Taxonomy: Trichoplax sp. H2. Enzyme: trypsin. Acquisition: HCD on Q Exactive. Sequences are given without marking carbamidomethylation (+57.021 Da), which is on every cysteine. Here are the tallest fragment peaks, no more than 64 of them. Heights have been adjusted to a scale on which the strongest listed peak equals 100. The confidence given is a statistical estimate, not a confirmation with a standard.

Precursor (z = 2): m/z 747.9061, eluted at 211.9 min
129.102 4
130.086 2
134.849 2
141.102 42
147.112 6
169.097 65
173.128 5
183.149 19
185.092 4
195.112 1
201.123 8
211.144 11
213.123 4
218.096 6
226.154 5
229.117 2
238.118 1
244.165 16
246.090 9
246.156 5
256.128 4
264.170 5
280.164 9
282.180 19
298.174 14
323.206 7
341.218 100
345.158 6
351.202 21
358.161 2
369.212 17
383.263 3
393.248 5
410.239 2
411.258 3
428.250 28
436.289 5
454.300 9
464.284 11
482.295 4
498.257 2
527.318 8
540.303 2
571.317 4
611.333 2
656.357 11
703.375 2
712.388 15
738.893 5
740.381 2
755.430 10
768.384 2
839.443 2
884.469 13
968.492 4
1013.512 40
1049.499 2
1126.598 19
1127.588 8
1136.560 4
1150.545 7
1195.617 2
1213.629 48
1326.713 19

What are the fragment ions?
- y3+, 341.218
- b2+, 169.097
- y11+, 1213.629
- a2+, 141.102
- y9+, 1013.512
- y4+, 428.250
- b4-H2O+, 351.202
- b3+, 282.180
- y12+, 1326.713
- y10+, 1126.598
- int. PL-CO, 183.149
- b4+, 369.212
- y2+, 244.165
- y13++, 712.388
- int. PLS, 298.174
- y8+, 884.469
- int. PL, 211.144
- y6+, 656.357
- b5-H2O+, 464.284
- y7+, 755.430
- a5+, 454.300
- int. PLS-H2O, 280.164
- int. LS, 201.123
- y5+, 527.318
- y3-H2O+, 323.206
- y1+, 147.112
- b3-H2O+, 264.170
- precursor-H2O++, 738.893
- int. LS-CO, 173.128
- y2-H2O+, 226.154
- y1-H2O+, 129.102
- b5+, 482.295
- int. SP, 185.092
- b9+, 968.492
- int. PLSI, 411.258
- y13-H2O++, 703.375
- y1-NH3+, 130.086
- int. EV, 229.117
- b7+, 740.381
- int. PLSIE, 540.303
- b6+, 611.333
- y11-H2O+, 1195.617
- y4-H2O+, 410.239
- b8+, 839.443
- int. EEV, 358.161
- y9-H2O++, 498.257
- int. PP, 195.112

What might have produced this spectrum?
APLSIEEVEVSPPK [0.99]

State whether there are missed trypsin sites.
No site was missed.

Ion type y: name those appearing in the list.
y1, y2, y3, y4, y5, y6, y7, y8, y9, y10, y11, y12 and y13.

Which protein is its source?
S-(hydroxymethyl)glutathione dehydrogenase (TRIADDRAFT_55892, B3RW57, Trichoplax adhaerens), residues 21 to 34.